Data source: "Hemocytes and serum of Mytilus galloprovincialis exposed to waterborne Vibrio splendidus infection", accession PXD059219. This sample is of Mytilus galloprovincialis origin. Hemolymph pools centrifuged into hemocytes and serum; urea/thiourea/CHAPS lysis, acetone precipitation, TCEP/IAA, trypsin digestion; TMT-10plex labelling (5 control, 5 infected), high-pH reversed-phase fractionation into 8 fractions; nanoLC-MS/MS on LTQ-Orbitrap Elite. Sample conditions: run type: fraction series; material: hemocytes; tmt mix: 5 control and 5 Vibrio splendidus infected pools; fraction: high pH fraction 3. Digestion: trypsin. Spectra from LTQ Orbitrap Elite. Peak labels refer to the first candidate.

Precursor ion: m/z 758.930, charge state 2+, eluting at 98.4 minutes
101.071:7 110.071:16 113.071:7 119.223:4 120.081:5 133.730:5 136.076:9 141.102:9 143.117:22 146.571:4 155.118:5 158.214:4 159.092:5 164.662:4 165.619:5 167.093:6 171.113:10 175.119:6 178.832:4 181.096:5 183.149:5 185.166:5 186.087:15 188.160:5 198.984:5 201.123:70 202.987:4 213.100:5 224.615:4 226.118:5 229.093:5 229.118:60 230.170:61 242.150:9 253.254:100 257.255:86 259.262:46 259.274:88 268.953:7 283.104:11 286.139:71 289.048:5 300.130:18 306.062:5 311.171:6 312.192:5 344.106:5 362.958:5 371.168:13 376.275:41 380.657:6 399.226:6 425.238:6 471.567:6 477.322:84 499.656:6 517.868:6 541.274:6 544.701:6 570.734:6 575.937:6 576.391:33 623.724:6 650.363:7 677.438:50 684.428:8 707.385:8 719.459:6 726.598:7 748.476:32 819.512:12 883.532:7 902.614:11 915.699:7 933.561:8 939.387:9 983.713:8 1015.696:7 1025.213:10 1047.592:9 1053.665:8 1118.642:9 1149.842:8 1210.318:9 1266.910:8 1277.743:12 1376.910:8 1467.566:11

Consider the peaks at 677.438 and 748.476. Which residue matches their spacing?
The gap amounts to 71.038; the matching residue is alanine (A) at residue mass 71.037.

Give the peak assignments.
376.28 y1, 477.32 y2, 576.39 y3, 677.44 y4, 748.48 y5, 819.51 y6, 933.56 y7, 1047.59 y8, 1118.64 y9, 229.12 b2, 286.14 b3, 399.23 b4, 201.12 a2, 242.15 int(GLA), 300.13 int(ANN), 371.17 int(ANNA), 230.17 tag ion

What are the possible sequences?
1. DLGLANNAATVTK(+229.16) [0.99]

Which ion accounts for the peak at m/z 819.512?
mz=819.512; ion=y6; description=the last 6 residues (AATVTK), charge 1+

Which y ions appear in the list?
y1, y2, y3, y4, y5, y6, y7, y8 and y9.

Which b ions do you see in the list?
b2, b3 and b4.

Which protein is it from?
3-hydroxyisobutyrate dehydrogenase (MGAL_10B085375, A0A8B6EHW7), residues 289 to 301.